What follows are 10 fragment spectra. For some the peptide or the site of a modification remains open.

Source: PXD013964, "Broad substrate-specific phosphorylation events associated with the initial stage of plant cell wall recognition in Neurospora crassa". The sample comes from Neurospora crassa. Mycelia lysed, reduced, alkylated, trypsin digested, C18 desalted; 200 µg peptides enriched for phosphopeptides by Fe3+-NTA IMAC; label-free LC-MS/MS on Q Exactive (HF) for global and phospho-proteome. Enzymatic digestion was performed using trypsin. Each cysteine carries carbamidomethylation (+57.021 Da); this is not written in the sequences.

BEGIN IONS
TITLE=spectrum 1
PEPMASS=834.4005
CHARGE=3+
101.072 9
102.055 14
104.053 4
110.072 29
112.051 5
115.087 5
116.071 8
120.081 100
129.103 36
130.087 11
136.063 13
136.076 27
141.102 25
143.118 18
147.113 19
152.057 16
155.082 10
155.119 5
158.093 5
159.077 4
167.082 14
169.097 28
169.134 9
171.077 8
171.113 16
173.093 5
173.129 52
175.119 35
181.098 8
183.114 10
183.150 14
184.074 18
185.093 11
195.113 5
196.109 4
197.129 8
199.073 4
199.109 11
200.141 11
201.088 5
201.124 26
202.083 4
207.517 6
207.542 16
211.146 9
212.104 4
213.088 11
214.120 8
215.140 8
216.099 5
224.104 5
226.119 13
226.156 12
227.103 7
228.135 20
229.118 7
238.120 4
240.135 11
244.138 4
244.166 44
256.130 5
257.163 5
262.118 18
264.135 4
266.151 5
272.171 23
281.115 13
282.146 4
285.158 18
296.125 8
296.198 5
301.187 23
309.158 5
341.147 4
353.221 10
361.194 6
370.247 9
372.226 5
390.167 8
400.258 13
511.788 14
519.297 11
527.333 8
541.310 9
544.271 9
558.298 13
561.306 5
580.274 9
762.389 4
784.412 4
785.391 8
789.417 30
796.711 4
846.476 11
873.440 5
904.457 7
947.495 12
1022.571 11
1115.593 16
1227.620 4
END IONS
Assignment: SIFNVESTT[+79.9663]PAGTPASNNIFGAPK picked at isotope +1
Confidence: 40%
Alternatives: SIFNVESTTPAGT[+79.9663]PASNNIFGAPK picked at isotope +1 - 30%; SIFNVES[+79.9663]TTPAGTPASNNIFGAPK picked at isotope +1 - 10%; SIFNVEST[+79.9663]TPAGTPASNNIFGAPK picked at isotope +1 - 10%
These differ only in where the modification sits.
Matched peaks for the leading candidate: 120.081 (F immonium), 173.129 (a2), 244.166 (y2), 129.103 (y1-H2O), 201.124 (b2), 147.113 (y1), 1115.593 (y11), 102.055 (E immonium), 558.298 (y11++), 226.119 (internal PAG), 947.495 (y9), 226.156 (y2-H2O), 519.297 (y5), 130.087 (y1-NH3), 183.114 (b2-H2O), 544.271 (b5-NH3), 561.306 (b5), 256.130 (internal GTP), 372.226 (y4), 238.120 (internal GTP-H2O)

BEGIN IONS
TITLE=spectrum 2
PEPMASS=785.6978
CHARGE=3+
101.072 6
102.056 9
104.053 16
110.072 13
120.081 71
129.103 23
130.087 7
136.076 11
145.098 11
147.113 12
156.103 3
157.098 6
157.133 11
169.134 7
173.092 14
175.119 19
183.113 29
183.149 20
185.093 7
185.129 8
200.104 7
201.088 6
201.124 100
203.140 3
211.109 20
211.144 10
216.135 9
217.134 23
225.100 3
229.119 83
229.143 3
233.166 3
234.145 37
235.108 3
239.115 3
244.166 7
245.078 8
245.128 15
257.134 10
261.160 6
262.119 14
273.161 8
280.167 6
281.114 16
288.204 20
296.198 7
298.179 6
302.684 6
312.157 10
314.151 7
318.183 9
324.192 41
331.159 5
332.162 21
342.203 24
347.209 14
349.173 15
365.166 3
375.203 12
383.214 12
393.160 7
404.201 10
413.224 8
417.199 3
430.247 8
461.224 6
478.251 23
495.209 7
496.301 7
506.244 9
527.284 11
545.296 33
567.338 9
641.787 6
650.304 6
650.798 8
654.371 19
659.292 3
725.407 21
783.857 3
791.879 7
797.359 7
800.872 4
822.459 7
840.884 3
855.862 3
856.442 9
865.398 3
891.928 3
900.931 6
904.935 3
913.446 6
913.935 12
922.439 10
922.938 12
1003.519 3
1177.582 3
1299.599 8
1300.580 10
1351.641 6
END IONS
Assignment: EVLAPFSMS[+79.9663]HTN[+0.9840]GRTTPVDSK
Confidence: 35%
Alternatives: EVLAPFSMSHTNGRTT[+79.9663]PVDSK picked at isotope +1 - 25%; EVLAPFS[+79.9663]MSHTNGRTTPVDSK picked at isotope +1 - 10%; EVLAPFSMS[+79.9663]HTNGRTTPVDSK picked at isotope +1 - 10%; other - 20%
Matched peaks for the leading candidate: 201.124 (a2), 229.119 (b2), 120.081 (F immonium), 324.192 (b3-H2O), 234.145 (y2), 545.296 (y5), 342.203 (b3), 129.103 (y1-H2O), 217.134 (internal PF-CO), 332.162 (internal PFS), 211.109 (b2-H2O), 104.053 (M immonium), 245.128 (internal PF), 349.173 (y3), 110.072 (H immonium), 922.938 (y17-H3PO4++), 147.113 (y1), 527.284 (y5-H2O), 157.133 (internal LA-CO), 312.157 (internal PVD), 216.135 (y2-H2O), 102.056 (a1), 185.129 (internal LA), 314.151 (internal PFS-H2O), 130.087 (y1-NH3), 280.167 (internal TPV-H2O), 298.179 (internal TPV), 331.159 (y3-H2O), 800.872 (y15-H3PO4++), 239.115 (internal HT), 235.108 (internal FS)

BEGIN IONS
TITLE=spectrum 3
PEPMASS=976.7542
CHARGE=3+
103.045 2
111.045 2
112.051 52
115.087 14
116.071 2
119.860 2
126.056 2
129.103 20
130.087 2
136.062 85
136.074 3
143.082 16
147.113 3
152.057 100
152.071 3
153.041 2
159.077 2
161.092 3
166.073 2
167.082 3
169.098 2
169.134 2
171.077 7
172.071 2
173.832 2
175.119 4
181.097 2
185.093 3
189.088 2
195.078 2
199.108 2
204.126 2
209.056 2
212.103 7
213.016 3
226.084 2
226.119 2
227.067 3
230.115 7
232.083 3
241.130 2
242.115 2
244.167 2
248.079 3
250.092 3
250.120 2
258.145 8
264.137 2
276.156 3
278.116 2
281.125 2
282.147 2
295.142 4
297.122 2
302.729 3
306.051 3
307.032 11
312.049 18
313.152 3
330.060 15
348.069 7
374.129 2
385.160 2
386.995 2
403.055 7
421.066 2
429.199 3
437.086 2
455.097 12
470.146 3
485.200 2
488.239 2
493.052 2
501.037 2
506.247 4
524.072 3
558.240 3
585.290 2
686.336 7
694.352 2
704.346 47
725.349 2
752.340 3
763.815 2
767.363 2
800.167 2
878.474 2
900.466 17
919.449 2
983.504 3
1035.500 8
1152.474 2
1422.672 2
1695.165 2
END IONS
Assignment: AASTNGSDSSATLKASTES[+79.9663]T[+79.9663]PVPTTEEK picked at isotope +1
Confidence: 30%
Alternatives: AASTNGSDSSATLKAST[+79.9663]EST[+79.9663]PVPTTEEK picked at isotope +1 - 15%; AASTNGS[+79.9663]DSSATLKASTEST[+79.9663]PVPTTEEK picked at isotope +1 - 10%; AASTNGSDSSATLKAS[+79.9663]TEST[+79.9663]PVPTTEEK picked at isotope +1 - 5%; other - 40%
These differ only in where the modification sits.
Matched peaks for the leading candidate: 704.346 (y6), 129.103 (y1-H2O), 900.466 (y8), 143.082 (b2), 115.087 (a2), 258.145 (y2-H2O), 212.103 (b3-H2O), 686.336 (y6-H2O), 230.115 (b3), 506.247 (y4), 295.142 (y5-H2O++), 313.152 (b4-H2O), 147.113 (y1), 429.199 (internal PTTE), 558.240 (internal PTTEE), 276.156 (y2), 983.504 (y9-H3PO4), 485.200 (b6-NH3), 725.349 (b16++), 1152.474 (b23-NH3++), 488.239 (y4-H2O), 130.087 (y1-NH3), 374.129 (internal NGSD), 767.363 (b17-NH3++)

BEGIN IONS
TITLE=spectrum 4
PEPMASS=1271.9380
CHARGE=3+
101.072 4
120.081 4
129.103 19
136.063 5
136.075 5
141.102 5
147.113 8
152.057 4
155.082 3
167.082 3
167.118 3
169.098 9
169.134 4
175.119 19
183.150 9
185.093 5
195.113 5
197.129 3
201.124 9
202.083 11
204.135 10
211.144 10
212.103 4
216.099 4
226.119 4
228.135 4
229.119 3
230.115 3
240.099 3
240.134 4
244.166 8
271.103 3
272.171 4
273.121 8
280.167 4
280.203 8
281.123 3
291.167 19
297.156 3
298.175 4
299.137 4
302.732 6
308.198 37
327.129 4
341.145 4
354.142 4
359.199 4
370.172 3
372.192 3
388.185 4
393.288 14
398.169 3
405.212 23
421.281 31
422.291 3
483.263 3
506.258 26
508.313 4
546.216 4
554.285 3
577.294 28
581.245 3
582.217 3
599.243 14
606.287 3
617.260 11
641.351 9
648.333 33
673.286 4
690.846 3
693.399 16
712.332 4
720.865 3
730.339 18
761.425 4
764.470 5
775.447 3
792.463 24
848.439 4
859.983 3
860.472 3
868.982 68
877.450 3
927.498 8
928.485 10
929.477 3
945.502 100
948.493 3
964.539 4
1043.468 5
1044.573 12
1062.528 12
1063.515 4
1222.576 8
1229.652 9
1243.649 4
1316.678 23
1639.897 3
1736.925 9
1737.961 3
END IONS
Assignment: SNSTSS[+79.9663]AITQASTSQGGVMSNPPLISGQVPSIAATNSGK picked at isotope +1
Confidence: 25%
Alternatives: SNSTS[+79.9663]SAITQASTSQGGVMSNPPLISGQVPSIAATNSGK picked at isotope +1 - 15%; SNS[+79.9663]TSSAITQASTSQGGVMSNPPLISGQVPSIAATNSGK picked at isotope +1 - 15%; SNST[+79.9663]SSAITQASTSQGGVMSNPPLISGQVPSIAATNSGK picked at isotope +1 - 10%; other - 35%
These differ only in where the modification sits.
Matched peaks for the leading candidate: 945.502 (y10), 868.982 (y18++), 308.198 (internal PPL), 648.333 (y7), 421.281 (internal PPLI), 577.294 (y6), 506.258 (y5), 405.212 (y4), 1316.678 (y14), 129.103 (y1-H2O), 291.167 (y3), 730.339 (b8-H3PO4), 1044.573 (y11), 617.260 (b7-H3PO4), 202.083 (b2), 928.485 (y10-NH3), 204.135 (y2), 211.144 (internal PL), 1229.652 (y13), 201.124 (internal IS), 183.150 (internal PL-CO), 273.121 (internal SQG), 147.113 (y1), 927.498 (y10-H2O), 195.113 (internal PP), 185.093 (internal PS), 216.099 (internal SQ), 280.167 (internal PSI-H2O), 101.072 (Q immonium), 212.103 (internal NP), 299.137 (internal SNP), 508.313 (internal PPLIS), 546.216 (b6-H3PO4), 388.185 (y4-NH3), 761.425 (y8), 169.134 (internal VP-CO), 298.175 (internal PSI), 228.135 (internal QV), 167.082 (internal PS-H2O), 167.118 (internal PP-CO), 1639.897 (y17), 230.115 (internal TQ), 271.103 (b3-H2O), 197.129 (internal VP), 860.472 (y18-NH3++), 859.983 (y18-H2O++), 281.123 (internal SNP-H2O)

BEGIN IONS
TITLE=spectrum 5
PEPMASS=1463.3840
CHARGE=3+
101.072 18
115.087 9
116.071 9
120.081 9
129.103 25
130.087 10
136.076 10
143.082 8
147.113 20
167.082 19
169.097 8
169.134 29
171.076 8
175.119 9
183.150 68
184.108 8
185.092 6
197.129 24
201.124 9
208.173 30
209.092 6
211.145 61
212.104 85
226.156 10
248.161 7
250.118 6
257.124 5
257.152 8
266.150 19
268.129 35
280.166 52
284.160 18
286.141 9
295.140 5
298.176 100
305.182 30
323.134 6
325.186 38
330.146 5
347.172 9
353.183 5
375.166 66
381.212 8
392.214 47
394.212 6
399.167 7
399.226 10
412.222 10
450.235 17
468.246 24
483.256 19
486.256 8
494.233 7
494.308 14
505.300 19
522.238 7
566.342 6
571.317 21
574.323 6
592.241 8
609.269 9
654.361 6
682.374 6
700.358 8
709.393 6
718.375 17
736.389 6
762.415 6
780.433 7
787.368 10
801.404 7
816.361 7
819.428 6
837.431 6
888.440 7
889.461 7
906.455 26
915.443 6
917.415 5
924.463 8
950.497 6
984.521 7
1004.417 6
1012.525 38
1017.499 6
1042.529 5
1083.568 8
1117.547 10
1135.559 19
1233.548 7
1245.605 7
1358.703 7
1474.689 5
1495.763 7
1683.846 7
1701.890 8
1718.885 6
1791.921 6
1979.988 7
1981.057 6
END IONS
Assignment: AAPEVHHLFHHPIADHSFSADRQTLAIARDTQVELY[+79.9663]GR picked at isotope +2
Confidence: 35%
Alternatives: other - 65%
Matched peaks: 468.246 (b5), 101.072 (Q immonium), 450.235 (b5-H2O), 136.076 (Y immonium), 120.081 (F immonium), 175.119 (y1), 115.087 (a2), 143.082 (b2), 816.361 (y6), 1245.605 (y21++), 984.521 (b9-H2O), 837.431 (b8-H2O)

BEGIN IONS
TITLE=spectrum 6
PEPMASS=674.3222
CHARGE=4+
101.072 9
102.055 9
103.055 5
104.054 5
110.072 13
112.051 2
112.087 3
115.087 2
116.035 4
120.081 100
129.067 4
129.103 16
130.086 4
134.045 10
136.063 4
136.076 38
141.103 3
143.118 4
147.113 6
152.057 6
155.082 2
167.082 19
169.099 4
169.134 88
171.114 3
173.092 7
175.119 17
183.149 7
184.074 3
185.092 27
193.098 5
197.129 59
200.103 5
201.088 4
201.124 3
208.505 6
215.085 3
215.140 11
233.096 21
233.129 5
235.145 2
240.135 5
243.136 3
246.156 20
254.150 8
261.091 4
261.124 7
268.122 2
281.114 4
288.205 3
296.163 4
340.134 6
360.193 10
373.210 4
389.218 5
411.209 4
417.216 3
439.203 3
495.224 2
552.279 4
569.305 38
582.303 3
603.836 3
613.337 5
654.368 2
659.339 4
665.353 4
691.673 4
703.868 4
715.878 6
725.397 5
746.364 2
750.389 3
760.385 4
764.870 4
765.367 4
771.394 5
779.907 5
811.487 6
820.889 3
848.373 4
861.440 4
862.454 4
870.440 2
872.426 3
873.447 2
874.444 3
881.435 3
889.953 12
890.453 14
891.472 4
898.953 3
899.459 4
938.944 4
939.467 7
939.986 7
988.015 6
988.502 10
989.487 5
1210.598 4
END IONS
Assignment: EMPVYPVGYQTTSHLPRS[+79.9663]PPEAR picked at isotope +2
Confidence: 60%
Alternatives: EMPVYPVGYQTTS[+79.9663]HLPRSPPEAR picked at isotope +2 - 5%; other - 35%
These differ only in where the modification sits.
Matched peaks for the leading candidate: 569.305 (y5), 136.076 (Y immonium), 233.096 (a2), 246.156 (y2), 175.119 (y1), 890.453 (y16-H3PO4++ isotope), 110.072 (H immonium), 889.953 (y16-H3PO4++), 360.193 (internal PVY), 101.072 (Q immonium), 102.055 (a1), 254.150 (internal PVG), 988.015 (y18-H3PO4++), 715.878 (y13-H3PO4++), 340.134 (b3-H2O), 104.054 (M immonium), 779.907 (y14-H3PO4++), 613.337 (internal PVYPVG), 665.353 (y12-H3PO4++), 891.472 (y8-H3PO4), 261.091 (b2), 765.367 (y13++ isotope), 764.870 (y13++), 552.279 (y5-NH3), 938.944 (y16++), 1210.598 (b22-H3PO4++), 691.673 (y18+++), 861.440 (y15-H3PO4++), 417.216 (internal YPVG), 112.087 (R-NH3 immonium), 439.203 (b4-H2O)

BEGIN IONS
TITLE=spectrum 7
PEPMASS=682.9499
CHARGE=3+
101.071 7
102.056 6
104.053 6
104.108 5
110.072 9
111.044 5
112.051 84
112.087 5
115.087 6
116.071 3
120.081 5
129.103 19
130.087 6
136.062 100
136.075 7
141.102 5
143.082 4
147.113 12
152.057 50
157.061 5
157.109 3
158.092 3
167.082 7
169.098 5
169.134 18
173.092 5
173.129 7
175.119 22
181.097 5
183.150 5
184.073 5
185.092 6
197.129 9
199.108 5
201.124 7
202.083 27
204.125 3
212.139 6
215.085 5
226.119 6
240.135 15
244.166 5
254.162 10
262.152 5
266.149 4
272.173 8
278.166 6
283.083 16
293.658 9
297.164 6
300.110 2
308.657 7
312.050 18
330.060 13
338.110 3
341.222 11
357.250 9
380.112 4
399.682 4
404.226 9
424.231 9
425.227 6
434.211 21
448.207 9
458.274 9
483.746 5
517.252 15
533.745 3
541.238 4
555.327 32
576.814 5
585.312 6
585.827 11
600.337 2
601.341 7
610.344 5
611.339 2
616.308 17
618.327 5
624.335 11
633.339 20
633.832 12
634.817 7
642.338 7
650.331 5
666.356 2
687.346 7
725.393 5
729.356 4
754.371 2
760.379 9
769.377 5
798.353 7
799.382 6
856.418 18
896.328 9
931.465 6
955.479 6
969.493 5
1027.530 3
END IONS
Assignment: RAGYS[+79.9663]PDS[+79.9663]PVGDEPPVSR picked at isotope +1
Confidence: 90%
Matched peaks: 555.327 (y5), 175.119 (y1), 856.418 (y8), 517.252 (b5-H3PO4), 896.328 (b8-H3PO4), 458.274 (y4), 136.075 (Y immonium), 102.056 (E immonium), 278.166 (y5++), 955.479 (y9), 262.152 (y2), 112.087 (R-NH3 immonium), 158.092 (y1-NH3), 157.109 (y1-H2O), 666.356 (y6-H2O)

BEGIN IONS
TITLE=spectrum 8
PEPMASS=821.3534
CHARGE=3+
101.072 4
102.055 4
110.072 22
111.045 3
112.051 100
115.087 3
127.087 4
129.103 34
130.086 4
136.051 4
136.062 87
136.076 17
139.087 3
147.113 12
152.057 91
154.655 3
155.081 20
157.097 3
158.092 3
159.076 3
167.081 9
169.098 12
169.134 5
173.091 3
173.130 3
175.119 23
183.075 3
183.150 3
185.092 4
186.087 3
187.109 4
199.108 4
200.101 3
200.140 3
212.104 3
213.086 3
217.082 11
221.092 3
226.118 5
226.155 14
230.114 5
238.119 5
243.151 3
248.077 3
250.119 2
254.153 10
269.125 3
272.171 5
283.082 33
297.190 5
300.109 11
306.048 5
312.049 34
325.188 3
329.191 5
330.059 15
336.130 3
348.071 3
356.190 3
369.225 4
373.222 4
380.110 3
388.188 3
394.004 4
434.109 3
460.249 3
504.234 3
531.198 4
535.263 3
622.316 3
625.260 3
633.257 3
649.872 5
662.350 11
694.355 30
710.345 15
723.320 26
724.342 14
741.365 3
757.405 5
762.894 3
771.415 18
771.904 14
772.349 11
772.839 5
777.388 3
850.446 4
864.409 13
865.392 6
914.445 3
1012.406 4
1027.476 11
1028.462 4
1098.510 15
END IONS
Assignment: KAS[+79.9663]TTIS[+79.9663]GGM[+15.9949]PGVAYSDTTSPTR picked at isotope +1
Confidence: 25%
Alternatives: KAS[+79.9663]TT[+79.9663]ISGGM[+15.9949]PGVAYSDTTSPTR picked at isotope +1 - 15%; KAST[+79.9663]TIS[+79.9663]GGM[+15.9949]PGVAYSDTTSPTR picked at isotope +1 - 15%; KAS[+79.9663]T[+79.9663]TISGGM[+15.9949]PGVAYSDTTSPTR picked at isotope +1 - 10%; other - 35%
These differ only in where the modification sits.
Matched peaks for the leading candidate: 175.119 (y1), 136.076 (Y immonium), 1098.510 (y10), 864.409 (y8), 1027.476 (y9), 662.350 (y6), 865.392 (b9-H3PO4), 373.222 (y3), 1012.406 (b10-H3PO4), 777.388 (y7), 200.140 (b2), 356.190 (y3-NH3), 158.092 (y1-NH3), 460.249 (y4)

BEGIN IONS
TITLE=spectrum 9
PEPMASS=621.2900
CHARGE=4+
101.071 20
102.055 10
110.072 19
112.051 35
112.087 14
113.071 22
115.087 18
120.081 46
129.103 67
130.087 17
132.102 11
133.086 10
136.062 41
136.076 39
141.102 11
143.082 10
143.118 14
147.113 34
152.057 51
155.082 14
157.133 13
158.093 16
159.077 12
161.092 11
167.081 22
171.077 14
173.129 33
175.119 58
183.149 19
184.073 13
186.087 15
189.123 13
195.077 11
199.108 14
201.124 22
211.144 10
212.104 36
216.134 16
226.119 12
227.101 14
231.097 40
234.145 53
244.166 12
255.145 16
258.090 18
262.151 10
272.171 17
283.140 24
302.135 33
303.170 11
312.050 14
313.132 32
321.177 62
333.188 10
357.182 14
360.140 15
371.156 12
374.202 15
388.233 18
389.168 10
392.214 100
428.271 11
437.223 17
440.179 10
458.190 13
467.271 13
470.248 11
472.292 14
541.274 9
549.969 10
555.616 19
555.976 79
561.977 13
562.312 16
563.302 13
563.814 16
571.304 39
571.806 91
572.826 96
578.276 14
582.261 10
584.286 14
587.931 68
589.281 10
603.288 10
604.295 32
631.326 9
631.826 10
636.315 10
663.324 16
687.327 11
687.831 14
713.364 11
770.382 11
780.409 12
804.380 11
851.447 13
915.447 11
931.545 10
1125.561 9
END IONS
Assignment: RLS[+79.9663]QVAS[+79.9663]PGVPNAQAM[+15.9949]LNHASR picked at isotope +2
Confidence: 85%
Alternatives: other - 15%
Matched peaks: 175.119 (y1), 101.071 (Q immonium), 110.072 (H immonium), 158.093 (y1-NH3), 663.324 (y12++), 112.087 (R-NH3 immonium), 584.286 (y5), 851.447 (y8-CH4SO), 467.271 (b4-H3PO4), 780.409 (y7-CH4SO), 804.380 (b7-H3PO4), 470.248 (y4), 915.447 (y8), 333.188 (y3), 262.151 (y2), 631.826 (y12-CH4SO++ isotope), 631.326 (y12-CH4SO++)

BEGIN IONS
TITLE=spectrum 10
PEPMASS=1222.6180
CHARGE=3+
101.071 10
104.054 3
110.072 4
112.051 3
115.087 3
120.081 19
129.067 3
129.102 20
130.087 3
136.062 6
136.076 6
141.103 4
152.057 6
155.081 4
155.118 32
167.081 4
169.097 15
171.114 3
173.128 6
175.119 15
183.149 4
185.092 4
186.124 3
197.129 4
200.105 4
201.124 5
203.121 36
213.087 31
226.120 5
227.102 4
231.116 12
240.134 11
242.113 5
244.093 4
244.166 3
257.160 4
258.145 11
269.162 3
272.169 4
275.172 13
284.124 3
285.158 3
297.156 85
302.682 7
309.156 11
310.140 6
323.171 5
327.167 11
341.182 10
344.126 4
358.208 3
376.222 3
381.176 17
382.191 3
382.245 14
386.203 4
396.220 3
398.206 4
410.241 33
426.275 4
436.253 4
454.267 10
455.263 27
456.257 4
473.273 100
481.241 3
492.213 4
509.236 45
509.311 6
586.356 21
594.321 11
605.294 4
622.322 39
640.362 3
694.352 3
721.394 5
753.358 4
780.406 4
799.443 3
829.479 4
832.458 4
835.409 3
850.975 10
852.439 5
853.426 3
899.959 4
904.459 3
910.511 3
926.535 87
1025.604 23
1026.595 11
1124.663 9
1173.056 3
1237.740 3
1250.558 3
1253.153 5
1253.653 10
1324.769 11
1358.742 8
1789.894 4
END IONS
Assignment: VMPDPAQIPLPESS[+79.9663]PSKDEELSLVVPGSVLPTQK picked at isotope +1
Confidence: 50%
Alternatives: VMPDPAQIPLPESSPS[+79.9663]KDEELSLVVPGSVLPTQK picked at isotope +1 - 15%; VMPDPAQIPLPES[+79.9663]SPSKDEELSLVVPGSVLPTQK picked at isotope +1 - 15%; VMPDPAQIPLPESSPSKDEELS[+79.9663]LVVPGSVLPTQK picked at isotope +1 - 10%
These differ only in where the modification sits.
Matched peaks for the leading candidate: 473.273 (y4), 926.535 (y9), 297.156 (internal PAQ), 509.236 (internal PDPAQ), 622.322 (internal PDPAQI), 203.121 (a2), 410.241 (internal PAQI), 455.263 (y4-H2O), 1025.604 (y10), 586.356 (y5), 129.102 (y1-H2O), 381.176 (internal PDPA), 275.172 (y2), 231.116 (b2), 309.156 (internal PTQ-H2O), 258.145 (y2-NH3), 1324.769 (y13), 327.167 (internal PTQ), 341.182 (internal VPGS), 1253.653 (y24-H3PO4++ isotope), 454.267 (internal PGSVL), 101.071 (Q immonium), 1124.663 (y11), 310.140 (internal PDP), 852.439 (b8), 1253.153 (y24-H3PO4++), 242.113 (internal PGS), 344.126 (internal MPD), 257.160 (y2-H2O), 829.479 (y8), 358.208 (y3-H2O), 376.222 (y3), 130.087 (y1-NH3), 284.124 (internal DPA), 1237.740 (y12), 835.409 (b8-NH3), 104.054 (M immonium)